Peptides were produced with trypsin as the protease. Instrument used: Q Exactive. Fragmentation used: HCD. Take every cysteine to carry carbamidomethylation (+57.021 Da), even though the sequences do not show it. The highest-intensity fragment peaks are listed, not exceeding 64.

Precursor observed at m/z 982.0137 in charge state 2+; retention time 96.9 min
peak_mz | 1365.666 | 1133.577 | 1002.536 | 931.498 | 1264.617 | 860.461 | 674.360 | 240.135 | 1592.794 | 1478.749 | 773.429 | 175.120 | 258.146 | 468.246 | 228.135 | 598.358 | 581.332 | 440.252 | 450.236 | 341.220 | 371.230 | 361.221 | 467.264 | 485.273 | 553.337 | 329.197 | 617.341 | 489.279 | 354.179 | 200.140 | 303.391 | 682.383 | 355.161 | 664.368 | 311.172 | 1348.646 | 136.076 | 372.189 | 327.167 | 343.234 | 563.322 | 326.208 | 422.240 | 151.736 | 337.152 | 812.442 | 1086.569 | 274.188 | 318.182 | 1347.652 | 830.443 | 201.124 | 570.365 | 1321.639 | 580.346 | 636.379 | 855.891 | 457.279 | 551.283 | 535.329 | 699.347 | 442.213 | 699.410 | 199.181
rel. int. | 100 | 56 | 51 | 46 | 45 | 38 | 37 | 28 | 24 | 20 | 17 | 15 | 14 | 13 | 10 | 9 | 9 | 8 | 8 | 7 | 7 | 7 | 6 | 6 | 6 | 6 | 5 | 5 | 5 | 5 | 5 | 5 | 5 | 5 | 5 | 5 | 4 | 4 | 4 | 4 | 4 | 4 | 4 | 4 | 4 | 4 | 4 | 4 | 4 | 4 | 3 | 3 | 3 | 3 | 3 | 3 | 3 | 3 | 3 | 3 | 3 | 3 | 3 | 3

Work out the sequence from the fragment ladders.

The precursor ion (m/z 982.0137, charge 2+) has a neutral mass of 1962.013 Da.

The y series is read from the C-terminus and starts from water plus a proton (19.018):
y1 175.120: +156.102 = R
y2 274.188: +99.068 = V
y3 361.221: +87.033 = S
y4 489.279: +128.058 = Q
y5 617.341: +128.062 = Q
y6 674.360: +57.019 = G
y7 773.429: +99.069 = V
y8 860.461: +87.032 = S
y9 931.498: +71.037 = A
y10 1002.536: +71.038 = A
y11 1133.577: +131.041 = M
y12 1264.617: +131.040 = M
y13 1365.666: +101.049 = T
y14 1478.749: +113.083 = L/I
y15 1592.794: +114.045 = N
Whole peptide (MH+) minus the last y ion: 370.23 = a stretch that the mass alone does not identify

Stepping through the b ions from the N-terminus, beginning from a proton (1.007):
b(n) 258.146: +257.139 = a mass that would fit E + K, or R + T
b(n) 371.230: +113.084 = L/I
b(n) 485.273: +114.043 = N
b(n) 598.358: +113.085 = L/I
b(n) 699.410: +101.052 = T
b(n) 830.443: +131.033 = M

Combined: [257.139 Da]LNLTMMAASVGQQSVR. These steps give only the mass of each gap. L stands for leucine or isoleucine, which have the same mass.

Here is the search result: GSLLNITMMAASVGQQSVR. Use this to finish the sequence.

GSL weighs 257.138, for the gap of 257.139.
Total: 1962.003 Da calculated, 1962.013 Da from the precursor.

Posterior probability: 99%
Fragment assignments: 175.120 (y1) | 274.188 (y2) | 361.221 (y3) | 489.279 (y4) | 617.341 (y5) | 674.360 (y6) | 773.429 (y7) | 860.461 (y8) | 931.498 (y9) | 1002.536 (y10) | 1133.577 (y11) | 1264.617 (y12) | 1365.666 (y13) | 1478.749 (y14) | 1592.794 (y15) | 258.146 (b3) | 371.230 (b4) | 485.273 (b5) | 598.358 (b6) | 699.410 (b7) | 830.443 (b8) | 1347.652 (y13-H2O) | 1348.646 (y13-NH3) | 240.135 (b3-H2O) | 467.264 (b5-H2O) | 468.246 (b5-NH3) | 580.346 (b6-H2O) | 581.332 (b6-NH3) | 682.383 (b7-NH3) | 812.442 (b8-H2O) | 343.234 (a4) | 457.279 (a5) | 570.365 (a6) | 200.140 (LN-CO internal) | 201.124 (SL internal) | 228.135 (LN internal) | 341.220 (LLN internal) | 372.189 (SVGQ internal)